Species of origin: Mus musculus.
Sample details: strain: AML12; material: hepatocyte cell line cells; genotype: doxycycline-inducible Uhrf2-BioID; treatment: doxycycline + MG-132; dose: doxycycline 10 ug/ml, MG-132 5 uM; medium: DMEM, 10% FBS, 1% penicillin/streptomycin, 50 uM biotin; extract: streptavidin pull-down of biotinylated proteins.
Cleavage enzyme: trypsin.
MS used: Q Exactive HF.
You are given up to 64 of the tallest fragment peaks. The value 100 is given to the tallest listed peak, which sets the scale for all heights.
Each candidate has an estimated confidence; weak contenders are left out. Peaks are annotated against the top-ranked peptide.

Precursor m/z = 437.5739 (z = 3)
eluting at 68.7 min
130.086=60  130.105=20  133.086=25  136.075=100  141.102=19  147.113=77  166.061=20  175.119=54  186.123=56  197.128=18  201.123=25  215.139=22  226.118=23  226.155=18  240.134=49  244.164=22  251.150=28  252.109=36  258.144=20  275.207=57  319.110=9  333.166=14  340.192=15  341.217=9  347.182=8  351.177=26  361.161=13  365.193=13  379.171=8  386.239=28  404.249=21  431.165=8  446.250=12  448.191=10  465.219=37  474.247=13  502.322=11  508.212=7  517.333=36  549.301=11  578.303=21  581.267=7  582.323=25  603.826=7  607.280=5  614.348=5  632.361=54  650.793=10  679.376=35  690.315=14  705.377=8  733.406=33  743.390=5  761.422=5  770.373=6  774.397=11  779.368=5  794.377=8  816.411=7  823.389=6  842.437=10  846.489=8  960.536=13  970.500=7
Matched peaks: 147.11 (y1), 275.21 (y2), 404.25 (y3), 517.33 (y4), 632.36 (y5), 733.41 (y6), 846.49 (y7), 960.54 (y8), 549.30 (y9^2), 351.18 (b3), 465.22 (b4), 578.30 (b5), 794.38 (b7), 130.09 (y1-NH3), 386.24 (y3-H2O), 614.35 (y5-H2O), 333.17 (b3-H2O), 448.19 (b4-NH3), 186.12 (a2), 197.13 (IT-H2O internal), 215.14 (IT internal), 240.13 (EK-H2O internal), 252.11 (HN internal), 258.14 (EK internal), 365.19 (HNI internal)
Proposed peptide: NVHNITDLEKK
Confidence in the match: near certain
Lower-ranked matches: -
Modified residues: none
Error: +0.7 ppm
Source protein: Proliferation marker protein Ki-67 (Mki67, E9PVX6)
Residues the ladder does not order: N1-V2